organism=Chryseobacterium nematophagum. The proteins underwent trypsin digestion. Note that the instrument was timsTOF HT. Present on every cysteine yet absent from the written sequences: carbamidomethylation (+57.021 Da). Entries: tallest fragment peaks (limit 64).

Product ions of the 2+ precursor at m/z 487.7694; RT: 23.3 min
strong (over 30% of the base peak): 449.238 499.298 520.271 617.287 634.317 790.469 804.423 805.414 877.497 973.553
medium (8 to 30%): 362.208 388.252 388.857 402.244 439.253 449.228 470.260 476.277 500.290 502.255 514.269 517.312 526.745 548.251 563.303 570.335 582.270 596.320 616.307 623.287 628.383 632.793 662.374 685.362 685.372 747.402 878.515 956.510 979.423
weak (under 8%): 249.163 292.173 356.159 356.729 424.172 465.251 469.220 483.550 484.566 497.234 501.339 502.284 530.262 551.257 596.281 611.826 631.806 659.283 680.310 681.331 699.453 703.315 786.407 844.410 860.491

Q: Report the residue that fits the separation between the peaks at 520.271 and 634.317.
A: Taking the difference yields 114.046, in agreement with asparagine (N), residue mass 114.043.

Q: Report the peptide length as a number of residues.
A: Length: 11 residues.

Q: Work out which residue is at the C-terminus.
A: Lysine (K).

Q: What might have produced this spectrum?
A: GLGLNASAGSK, 99%

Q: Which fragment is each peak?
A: y9 = 804.423, y7 = 634.317, y6 = 520.271, y5 = 449.238, y7-NH3 = 617.287, y8 = 747.402, y4 = 362.208, y7-H2O = 616.307, y9-H2O = 786.407

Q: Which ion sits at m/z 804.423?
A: m/z 804.423 is y9: the last 9 residues (GLNASAGSK), charge 1+.